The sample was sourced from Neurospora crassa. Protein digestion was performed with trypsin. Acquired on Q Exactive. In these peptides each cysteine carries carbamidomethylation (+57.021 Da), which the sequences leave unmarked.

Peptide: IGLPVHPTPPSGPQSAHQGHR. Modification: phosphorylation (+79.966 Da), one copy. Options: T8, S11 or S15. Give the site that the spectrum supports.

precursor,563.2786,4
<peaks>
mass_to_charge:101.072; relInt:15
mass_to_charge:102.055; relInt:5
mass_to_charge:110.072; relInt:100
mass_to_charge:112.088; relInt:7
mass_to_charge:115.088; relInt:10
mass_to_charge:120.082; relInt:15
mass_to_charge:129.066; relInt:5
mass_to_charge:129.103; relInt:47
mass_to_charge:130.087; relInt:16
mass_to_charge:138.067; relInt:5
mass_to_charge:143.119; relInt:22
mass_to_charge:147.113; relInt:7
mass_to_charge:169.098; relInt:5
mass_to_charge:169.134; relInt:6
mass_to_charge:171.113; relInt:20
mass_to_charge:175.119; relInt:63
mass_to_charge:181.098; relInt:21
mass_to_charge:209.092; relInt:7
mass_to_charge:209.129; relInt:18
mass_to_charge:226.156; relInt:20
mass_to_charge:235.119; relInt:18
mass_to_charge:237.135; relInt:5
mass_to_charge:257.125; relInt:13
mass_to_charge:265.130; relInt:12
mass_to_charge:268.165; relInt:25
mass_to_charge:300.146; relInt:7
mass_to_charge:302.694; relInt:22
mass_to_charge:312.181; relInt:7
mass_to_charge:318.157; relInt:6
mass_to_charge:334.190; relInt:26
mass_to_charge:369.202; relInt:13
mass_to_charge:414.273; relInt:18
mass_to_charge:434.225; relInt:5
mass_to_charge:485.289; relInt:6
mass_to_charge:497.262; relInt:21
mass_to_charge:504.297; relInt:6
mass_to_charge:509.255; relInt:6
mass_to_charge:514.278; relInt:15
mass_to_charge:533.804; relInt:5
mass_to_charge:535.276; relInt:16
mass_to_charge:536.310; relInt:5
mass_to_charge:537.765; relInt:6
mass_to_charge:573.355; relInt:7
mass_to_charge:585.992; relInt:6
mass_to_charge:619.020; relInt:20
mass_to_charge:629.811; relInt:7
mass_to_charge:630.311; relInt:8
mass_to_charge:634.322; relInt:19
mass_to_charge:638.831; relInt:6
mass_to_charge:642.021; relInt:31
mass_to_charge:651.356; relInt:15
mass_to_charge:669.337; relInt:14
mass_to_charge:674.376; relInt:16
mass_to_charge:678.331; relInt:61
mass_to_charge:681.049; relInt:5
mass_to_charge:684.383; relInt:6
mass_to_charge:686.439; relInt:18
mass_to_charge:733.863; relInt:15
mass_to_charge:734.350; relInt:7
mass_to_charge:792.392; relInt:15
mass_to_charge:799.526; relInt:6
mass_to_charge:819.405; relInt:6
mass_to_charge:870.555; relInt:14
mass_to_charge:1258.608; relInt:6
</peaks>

Fits T8, not S11: y12^2 at 629.811, y13^2 at 678.331 and y12 at 1258.608. The signal assigned to y12^2 at 629.811, y13^2 at 678.331 and y7 at 792.392 is compatible with T8 and not with S15. The modification is on T8: IGLPVHPT(ph)PPSGPQSAHQGHR.

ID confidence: near certain, 99%
Identified fragments:
175.119,y1 +R
312.181,y2 +H
369.202,y3 +G
497.262,y4 +Q
634.322,y5 +H
792.392,y7 +SA
509.255,y9^2 +PQ
537.765,y10^2 +G
1258.608,y12 +PS
629.811,y12^2
678.331,y13^2 +P
171.113,b2 +IG
669.337,y13-H2O^2
143.119,a2
268.165,GLP internal
334.190,PVH internal
101.072,immonium Q
110.072,immonium H
112.088,immonium R-NH3
630.311,y12^2 M+1